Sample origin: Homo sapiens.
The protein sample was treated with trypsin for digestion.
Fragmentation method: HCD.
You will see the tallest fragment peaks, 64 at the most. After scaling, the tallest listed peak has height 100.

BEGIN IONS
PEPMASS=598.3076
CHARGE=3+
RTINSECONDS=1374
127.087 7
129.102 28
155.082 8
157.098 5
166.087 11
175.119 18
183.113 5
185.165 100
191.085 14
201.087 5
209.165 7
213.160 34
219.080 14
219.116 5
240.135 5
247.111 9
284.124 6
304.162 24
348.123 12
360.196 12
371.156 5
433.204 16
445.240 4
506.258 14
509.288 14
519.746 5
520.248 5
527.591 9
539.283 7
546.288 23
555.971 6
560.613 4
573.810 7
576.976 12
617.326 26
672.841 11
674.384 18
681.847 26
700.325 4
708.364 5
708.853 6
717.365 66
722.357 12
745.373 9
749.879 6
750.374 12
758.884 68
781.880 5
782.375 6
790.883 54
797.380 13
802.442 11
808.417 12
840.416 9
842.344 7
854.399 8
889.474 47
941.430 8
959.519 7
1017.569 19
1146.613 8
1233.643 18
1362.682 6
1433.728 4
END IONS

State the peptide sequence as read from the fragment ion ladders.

Precursor at m/z 598.3076 and 3+, hence neutral mass 1791.901 Da.

y series, C-terminal end first, starting from the mass of water plus a proton (19.018):
y1 175.119: +156.101 = R
y2 304.162: +129.043 = E
y3 433.204: +129.042 = E
y4 546.288: +113.084 = L/I
y5 674.384: +128.096 = K
y6 802.442: +128.058 = Q
y7 889.474: +87.032 = S
y8 1017.569: +128.095 = K
y9 1146.613: +129.044 = E
y10 1233.643: +87.030 = S
y11 1362.682: +129.039 = E
y12 1433.728: +71.046 = A
The last y ion falls 359.18 short of MH+, which corresponds to a gap of unknown composition

Reading from the N-terminal end, the b series starts at a proton (1.007):
b2 213.160: +212.153 = maybe L/I + V; order not shown
b3 360.196: +147.036 = M(+15.99)

The steps fix [212.153 Da]M(ox)AESEKSQKLEER, where a mass stands for residues that they leave open. I and L are not distinguished.

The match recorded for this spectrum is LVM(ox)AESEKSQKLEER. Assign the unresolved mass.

212.153: LV, 212.152 by calculation
The peptide's calculated mass is 1791.904 Da.

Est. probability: 0.99
What each peak is: [(175.119, "y1"), (185.165, "a2"), (191.085, "M(ox)A-28 internal"), (201.087, "AE internal"), (213.160, "b2"), (219.080, "M(ox)A internal"), (219.116, "VM(ox)-28 internal"), (247.111, "VM(ox) internal"), (304.162, "y2"), (348.123, "M(ox)AE internal"), (360.196, "b3"), (433.204, "y3"), (445.240, "y7^2"), (509.288, "y8^2"), (527.591, "y13^3"), (546.288, "y4"), (560.613, "y14^3"), (573.810, "y9^2"), (576.976, "p-64^3"), (617.326, "y10^2"), (672.841, "y11-18^2"), (674.384, "y5"), (681.847, "y11^2"), (708.364, "y12-18^2"), (708.853, "y12-17^2"), (717.365, "y12^2"), (758.884, "y13-64^2"), (781.880, "y13-18^2"), (782.375, "y13-17^2"), (790.883, "y13^2"), (802.442, "y6"), (808.417, "y14-64^2"), (840.416, "y14^2"), (889.474, "y7"), (1017.569, "y8"), (1146.613, "y9"), (1233.643, "y10"), (1362.682, "y11"), (1433.728, "y12")]